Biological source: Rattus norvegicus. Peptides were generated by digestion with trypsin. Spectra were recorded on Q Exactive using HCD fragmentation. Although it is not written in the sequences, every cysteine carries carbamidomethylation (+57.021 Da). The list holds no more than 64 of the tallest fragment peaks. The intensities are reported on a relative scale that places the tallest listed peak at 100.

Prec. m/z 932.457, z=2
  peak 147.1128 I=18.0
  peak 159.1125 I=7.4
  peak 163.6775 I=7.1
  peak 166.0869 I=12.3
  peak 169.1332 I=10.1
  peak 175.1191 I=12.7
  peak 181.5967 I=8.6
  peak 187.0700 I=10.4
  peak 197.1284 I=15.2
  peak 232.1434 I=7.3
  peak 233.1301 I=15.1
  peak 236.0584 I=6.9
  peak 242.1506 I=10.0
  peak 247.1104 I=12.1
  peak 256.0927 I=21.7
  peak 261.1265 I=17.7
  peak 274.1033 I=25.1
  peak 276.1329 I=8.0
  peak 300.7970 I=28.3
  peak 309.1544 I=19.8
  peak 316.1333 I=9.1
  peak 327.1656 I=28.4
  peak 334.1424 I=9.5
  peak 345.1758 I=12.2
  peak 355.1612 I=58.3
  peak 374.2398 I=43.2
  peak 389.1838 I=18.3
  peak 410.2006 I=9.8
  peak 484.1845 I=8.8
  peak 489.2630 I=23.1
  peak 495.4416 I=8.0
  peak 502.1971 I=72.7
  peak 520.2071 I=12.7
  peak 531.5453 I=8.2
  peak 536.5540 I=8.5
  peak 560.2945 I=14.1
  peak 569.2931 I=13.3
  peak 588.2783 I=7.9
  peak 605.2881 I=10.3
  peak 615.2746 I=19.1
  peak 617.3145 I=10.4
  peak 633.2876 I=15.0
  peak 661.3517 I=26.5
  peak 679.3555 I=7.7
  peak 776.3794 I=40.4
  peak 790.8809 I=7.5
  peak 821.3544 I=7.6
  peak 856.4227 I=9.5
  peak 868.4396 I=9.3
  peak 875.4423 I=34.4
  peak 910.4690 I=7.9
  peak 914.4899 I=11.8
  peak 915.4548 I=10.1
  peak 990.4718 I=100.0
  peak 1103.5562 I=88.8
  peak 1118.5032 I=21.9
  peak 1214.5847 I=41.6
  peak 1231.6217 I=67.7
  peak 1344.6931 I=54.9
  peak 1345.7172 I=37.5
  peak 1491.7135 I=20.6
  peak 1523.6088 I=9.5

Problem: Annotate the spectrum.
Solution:
m/z 147.1128: y1 +K
m/z 374.2398: y4 +GGL
m/z 489.2630: y5 +N(deam)
m/z 560.2945: y6 +A
m/z 661.3517: y7 +T
m/z 776.3794: y8 +D
m/z 875.4423: y9 +V
m/z 990.4718: y10 +D
m/z 1103.5562: y11 +I
m/z 1231.6217: y12 +Q
m/z 1344.6931: y13 +L
m/z 1491.7135: y14 +M(ox)
m/z 187.0700: b2 +EG
m/z 274.1033: b3 +S
m/z 520.2071: b5 +VM(ox)
m/z 633.2876: b6 +L
m/z 1214.5847: y12-NH3
m/z 256.0927: b3-H2O
m/z 355.1612: b4-H2O
m/z 502.1971: b5-H2O
m/z 569.2931: b6-CH4SO
m/z 615.2746: b6-H2O
m/z 856.4227: b8-H2O
m/z 233.1301: internal M(ox)L-CO
m/z 242.1506: internal LQ
m/z 247.1104: internal VM(ox)
m/z 261.1265: internal M(ox)L
m/z 316.1333: internal SVM(ox)-H2O
m/z 334.1424: internal SVM(ox)
m/z 389.1838: internal M(ox)LQ

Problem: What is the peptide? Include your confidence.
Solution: EGSVM(ox)LQIDVDTAN(deam)GGLK [near certain]

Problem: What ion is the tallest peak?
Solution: The identity of the m/z 990.4718 peak is y10: the last 10 residues (DVDTANGGLK), charge 1+.

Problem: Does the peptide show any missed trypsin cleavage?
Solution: It has none.